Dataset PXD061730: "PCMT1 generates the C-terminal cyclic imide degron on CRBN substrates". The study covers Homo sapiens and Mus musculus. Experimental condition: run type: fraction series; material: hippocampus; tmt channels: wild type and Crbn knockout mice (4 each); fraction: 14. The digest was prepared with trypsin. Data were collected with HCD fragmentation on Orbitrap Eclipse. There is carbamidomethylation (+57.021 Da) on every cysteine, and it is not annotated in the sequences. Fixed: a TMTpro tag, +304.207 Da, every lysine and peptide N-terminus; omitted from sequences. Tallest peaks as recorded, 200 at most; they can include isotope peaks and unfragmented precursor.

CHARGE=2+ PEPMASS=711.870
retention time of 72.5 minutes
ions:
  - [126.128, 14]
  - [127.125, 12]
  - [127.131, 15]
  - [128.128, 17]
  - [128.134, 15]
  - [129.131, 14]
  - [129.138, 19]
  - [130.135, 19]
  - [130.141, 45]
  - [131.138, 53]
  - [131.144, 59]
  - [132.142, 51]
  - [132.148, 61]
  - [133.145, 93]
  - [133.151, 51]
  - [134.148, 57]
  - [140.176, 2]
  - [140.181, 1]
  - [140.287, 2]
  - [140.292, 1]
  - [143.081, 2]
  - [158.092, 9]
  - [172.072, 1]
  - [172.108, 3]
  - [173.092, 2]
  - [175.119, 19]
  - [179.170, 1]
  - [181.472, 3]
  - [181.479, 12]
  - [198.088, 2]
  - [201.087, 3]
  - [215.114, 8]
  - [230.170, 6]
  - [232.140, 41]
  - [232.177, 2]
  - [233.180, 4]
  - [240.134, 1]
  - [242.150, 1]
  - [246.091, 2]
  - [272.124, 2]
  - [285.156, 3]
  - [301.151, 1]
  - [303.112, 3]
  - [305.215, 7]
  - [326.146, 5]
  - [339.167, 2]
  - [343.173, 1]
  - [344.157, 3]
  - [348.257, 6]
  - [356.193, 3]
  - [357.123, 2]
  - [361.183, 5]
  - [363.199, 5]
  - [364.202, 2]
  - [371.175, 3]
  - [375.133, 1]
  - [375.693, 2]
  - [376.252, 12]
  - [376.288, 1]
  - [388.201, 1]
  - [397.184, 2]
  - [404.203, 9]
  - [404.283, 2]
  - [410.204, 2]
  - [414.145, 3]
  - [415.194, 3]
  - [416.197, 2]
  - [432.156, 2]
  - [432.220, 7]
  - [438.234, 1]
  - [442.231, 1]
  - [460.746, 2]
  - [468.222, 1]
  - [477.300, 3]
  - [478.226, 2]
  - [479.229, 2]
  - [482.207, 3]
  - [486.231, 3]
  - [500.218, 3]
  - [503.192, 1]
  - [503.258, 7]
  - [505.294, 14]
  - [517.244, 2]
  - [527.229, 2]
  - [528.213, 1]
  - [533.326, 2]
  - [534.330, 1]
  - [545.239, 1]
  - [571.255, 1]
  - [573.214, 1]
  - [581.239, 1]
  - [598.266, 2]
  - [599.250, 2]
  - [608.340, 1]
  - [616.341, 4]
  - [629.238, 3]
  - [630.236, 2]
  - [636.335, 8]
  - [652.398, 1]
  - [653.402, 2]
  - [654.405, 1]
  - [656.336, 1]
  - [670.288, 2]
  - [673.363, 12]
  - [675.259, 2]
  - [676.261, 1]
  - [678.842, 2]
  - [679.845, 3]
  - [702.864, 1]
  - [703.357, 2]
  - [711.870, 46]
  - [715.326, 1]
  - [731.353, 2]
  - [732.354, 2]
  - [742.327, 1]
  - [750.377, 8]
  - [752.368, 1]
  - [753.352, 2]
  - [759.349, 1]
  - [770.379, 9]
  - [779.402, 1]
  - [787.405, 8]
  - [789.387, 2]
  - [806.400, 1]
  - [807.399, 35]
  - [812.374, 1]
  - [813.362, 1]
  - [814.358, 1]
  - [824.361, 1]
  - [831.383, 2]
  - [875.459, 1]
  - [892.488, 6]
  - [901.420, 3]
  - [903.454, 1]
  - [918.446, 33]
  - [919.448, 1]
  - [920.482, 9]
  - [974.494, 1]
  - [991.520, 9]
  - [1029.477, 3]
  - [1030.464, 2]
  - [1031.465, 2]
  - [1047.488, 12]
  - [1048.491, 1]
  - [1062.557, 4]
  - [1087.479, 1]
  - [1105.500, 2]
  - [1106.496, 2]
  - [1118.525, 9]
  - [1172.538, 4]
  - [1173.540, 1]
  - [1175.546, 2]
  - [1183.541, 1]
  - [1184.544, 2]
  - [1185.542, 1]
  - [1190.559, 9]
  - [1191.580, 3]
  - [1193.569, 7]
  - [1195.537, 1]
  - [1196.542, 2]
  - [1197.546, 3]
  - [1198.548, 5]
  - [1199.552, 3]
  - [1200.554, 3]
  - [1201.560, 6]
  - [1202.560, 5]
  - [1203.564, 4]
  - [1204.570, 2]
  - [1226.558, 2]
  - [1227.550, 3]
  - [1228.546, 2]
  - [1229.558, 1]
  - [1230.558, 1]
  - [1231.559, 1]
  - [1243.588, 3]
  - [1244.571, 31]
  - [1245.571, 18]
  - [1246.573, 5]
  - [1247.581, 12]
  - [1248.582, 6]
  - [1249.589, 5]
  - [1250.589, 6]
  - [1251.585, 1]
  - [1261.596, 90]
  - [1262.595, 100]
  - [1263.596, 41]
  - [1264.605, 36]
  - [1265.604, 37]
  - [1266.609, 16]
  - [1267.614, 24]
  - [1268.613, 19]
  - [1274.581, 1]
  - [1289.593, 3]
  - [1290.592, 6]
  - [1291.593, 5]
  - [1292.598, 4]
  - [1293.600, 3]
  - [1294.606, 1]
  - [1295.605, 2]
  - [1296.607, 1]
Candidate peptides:
1) AEMNGLAAQ[Deamidated]GR: 99%
Modifications: deamidation on Q9
Molecular formula: C52[13C]7H100N16[15N]2O20S
Calculated mass: 1421.7258 Da
Intensity explained: 58%
Bond coverage: 10 of 10
Protein match: Fructose-bisphosphate aldolase C (Aldoc, P05063)
Location: 332-342
Protein's organism: Mus musculus
Fragment ions:
175.12	y(1)
232.14	y(2)
361.18	y(3)
432.22	y(4)
503.26	y(5)
616.34	y(6)
673.36	y(7)
787.41	y(8)
918.45	y(9)
1047.49	y(10)
376.25	b(1)
505.29	b(2)
636.34	b(3)
750.38	b(4)
807.40	b(5)
920.48	b(6)
991.52	b(7)
1062.56	b(8)
158.09	y(1)-NH3
215.11	y(2)-NH3
343.17	y(3)-H2O
344.16	y(3)-NH3
415.19	y(4)-NH3
486.23	y(5)-NH3
656.34	y(7)-NH3
770.38	y(8)-NH3
901.42	y(9)-NH3
1029.48	y(10)-H2O
1030.46	y(10)-NH3
789.39	b(5)-H2O
903.45	b(6)-NH3
974.49	b(7)-NH3
348.26	a(1)
477.30	a(2)
608.34	a(3)
779.40	a(5)
892.49	a(6)
702.86	precursor-H2O 2+
703.36	precursor-NH3 2+
711.87	precursor 2+
242.15	GLA internal
272.12	AAQ[Deamidated] internal
285.16	NGL internal
303.11	MNG internal
356.19	NGLA internal
357.12	EMN-H2O internal
375.13	EMN internal
416.20	MNGL internal
432.16	EMNG internal
305.22	tag ion
126.13	tag reporter
127.13	tag reporter
127.13	tag reporter
128.13	tag reporter
128.13	tag reporter
129.13	tag reporter
129.14	tag reporter
130.14	tag reporter
130.14	tag reporter
131.14	tag reporter
131.14	tag reporter
132.14	tag reporter
132.15	tag reporter
133.15	tag reporter
133.15	tag reporter
134.15	tag reporter
919.45	y(9) isotope
1031.47	y(10)-NH3 isotope
1048.49	y(10) isotope